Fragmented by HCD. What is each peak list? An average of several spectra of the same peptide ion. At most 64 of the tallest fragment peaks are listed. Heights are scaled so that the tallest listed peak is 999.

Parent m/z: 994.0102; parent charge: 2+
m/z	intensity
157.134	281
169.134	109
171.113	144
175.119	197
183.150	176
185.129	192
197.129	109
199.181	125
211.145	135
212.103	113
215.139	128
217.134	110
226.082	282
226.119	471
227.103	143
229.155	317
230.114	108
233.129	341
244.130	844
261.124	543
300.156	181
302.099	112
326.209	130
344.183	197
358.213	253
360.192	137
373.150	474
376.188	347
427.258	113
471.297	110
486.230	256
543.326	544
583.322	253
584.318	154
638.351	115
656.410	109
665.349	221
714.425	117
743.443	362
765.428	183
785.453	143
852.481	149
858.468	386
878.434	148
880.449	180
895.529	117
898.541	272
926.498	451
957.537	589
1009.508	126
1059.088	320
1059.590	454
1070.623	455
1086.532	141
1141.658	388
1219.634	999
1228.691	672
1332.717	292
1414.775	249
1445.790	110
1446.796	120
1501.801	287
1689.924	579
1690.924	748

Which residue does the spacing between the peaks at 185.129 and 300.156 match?
The step is 115.027; aspartate (D) has residue mass 115.027 and matches it.

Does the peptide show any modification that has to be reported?
No, there is none to report.

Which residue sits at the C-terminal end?
Arginine, written R.

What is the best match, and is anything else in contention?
{"AIDGESWSAIVDSLPSIAR": "99%"}

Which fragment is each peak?
a2: 157.134
y1: 175.119
b2: 185.129
b3: 300.156
int. DGE: 302.099
y5: 543.326
y6: 656.410
y7: 743.443
y8: 858.468
y9: 957.537
y10: 1070.623
y11: 1141.658
y12: 1228.691
y13: 1414.775
y14: 1501.801

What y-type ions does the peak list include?
y1, y5, y6, y7, y8, y9, y10, y11, y12, y13 and y14.